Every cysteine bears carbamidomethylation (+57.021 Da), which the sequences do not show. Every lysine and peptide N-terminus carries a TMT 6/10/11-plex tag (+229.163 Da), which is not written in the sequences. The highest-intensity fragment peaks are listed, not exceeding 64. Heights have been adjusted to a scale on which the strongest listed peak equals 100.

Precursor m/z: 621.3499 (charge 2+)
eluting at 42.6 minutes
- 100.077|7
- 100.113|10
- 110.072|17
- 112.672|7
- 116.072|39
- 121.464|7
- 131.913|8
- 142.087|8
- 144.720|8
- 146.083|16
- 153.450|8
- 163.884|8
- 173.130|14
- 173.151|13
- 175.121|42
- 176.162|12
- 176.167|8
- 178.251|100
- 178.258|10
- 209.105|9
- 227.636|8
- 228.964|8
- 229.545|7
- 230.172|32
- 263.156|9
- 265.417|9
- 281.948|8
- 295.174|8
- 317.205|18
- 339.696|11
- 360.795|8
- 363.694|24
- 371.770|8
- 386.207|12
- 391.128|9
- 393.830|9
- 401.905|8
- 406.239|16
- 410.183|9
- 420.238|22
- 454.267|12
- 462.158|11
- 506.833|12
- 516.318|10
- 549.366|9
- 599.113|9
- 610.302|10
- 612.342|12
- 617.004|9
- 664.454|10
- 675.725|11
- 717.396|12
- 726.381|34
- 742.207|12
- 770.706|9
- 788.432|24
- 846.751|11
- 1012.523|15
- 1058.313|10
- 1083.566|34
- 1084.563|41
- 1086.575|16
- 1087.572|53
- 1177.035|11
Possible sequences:
- SHASNIVER [99%]
PTMs: only the fixed ones
Elemental formula: C49[13C]4H89N16[15N]O17
Share of listed intensity explained: 28%
Bond coverage: 7 of 8
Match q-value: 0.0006
From protein: CoA-binding domain protein (Dhaf_3087, B8G049)
Protein's organism: Desulfitobacterium hafniense
Peak annotations: 175.121 y1 +R, 516.318 y4 +IVE, 717.396 y6 +SN, 788.432 y7 +A, 317.205 b1 +S, 454.267 b2 +H, 612.342 b4 +AS, 726.381 b5 +N, 363.694 b5^2, 420.238 b6^2 +I, 386.207 y3-NH3, 410.183 int HASN, 110.072 immonium H, 230.172 whole tag

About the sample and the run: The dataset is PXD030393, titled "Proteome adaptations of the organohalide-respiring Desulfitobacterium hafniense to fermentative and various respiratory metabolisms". Source species: Desulfitobacterium hafniense DCB-2. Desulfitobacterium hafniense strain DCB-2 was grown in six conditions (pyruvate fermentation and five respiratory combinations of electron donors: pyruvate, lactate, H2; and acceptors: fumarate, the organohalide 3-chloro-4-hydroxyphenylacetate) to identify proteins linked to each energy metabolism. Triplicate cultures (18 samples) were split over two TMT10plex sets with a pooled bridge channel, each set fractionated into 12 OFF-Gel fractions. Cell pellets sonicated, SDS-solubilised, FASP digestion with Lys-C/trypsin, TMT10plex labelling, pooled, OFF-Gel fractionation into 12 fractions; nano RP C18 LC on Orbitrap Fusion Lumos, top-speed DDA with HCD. Conditions of this sample: strain: DCB-2; material: cells; extract: OFF-Gel peptide fraction; fraction: 09. Proteins were subjected to digestion with trypsin. Spectra were recorded on Orbitrap Fusion Lumos using HCD fragmentation.